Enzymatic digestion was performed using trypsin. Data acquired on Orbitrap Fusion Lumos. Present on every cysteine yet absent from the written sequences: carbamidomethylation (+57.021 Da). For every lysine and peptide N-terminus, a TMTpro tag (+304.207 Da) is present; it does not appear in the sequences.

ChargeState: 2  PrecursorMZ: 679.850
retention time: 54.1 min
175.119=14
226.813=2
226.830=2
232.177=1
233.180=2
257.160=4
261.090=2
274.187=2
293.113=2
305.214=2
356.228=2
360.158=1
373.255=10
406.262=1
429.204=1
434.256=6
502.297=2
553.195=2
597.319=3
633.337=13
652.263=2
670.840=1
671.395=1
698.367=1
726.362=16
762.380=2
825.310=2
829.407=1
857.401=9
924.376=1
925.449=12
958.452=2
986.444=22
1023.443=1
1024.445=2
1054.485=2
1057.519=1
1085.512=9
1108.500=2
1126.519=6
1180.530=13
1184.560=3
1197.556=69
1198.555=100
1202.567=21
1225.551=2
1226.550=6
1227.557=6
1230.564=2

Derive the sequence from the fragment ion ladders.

Converting the precursor at m/z 679.850 (2+) to neutral mass gives 1357.685 Da.

y ladder (C-terminus first), start = water + proton (19.018):
y1 175.119: +156.101 = R
y2 274.187: +99.068 = V
y3 373.255: +99.068 = V
y4 502.297: +129.042 = E
y5 633.337: +131.040 = M
y6 762.380: +129.043 = E
y7 925.449: +163.069 = Y
The whole peptide (MH+) lies 433.24 above the last y ion, matching E with the terminal +304.21

The b-ion series, read from the N-terminus, with a start of 1.007 (one proton):
b1 434.256: +433.249 = E with the terminal +304.21
b2 597.319: +163.063 = Y
b3 726.362: +129.043 = E
b4 857.401: +131.039 = M
b5 986.444: +129.043 = E
b6 1085.512: +99.068 = V
Whole peptide (MH+, less water) minus the last b ion: 255.17 = a gap, perhaps R + V

The matching peptide is EYEMEVVR; 1357.687 Da is its calculated mass.

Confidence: 0.99
Annotation:
- 175.119: y1
- 257.160: y2-NH3
- 274.187: y2
- 305.214: intact tag
- 356.228: y3-NH3
- 360.158: internal-MEV
- 373.255: y3
- 406.262: a1
- 434.256: b1
- 502.297: y4
- 553.195: internal-YEME
- 597.319: b2
- 633.337: y5
- 670.840: precursor-H2O++
- 698.367: a3
- 726.362: b3
- 762.380: y6
- 829.407: a4
- 857.401: b4
- 925.449: y7
- 958.452: a5
- 986.444: b5
- 1057.519: a6
- 1085.512: b6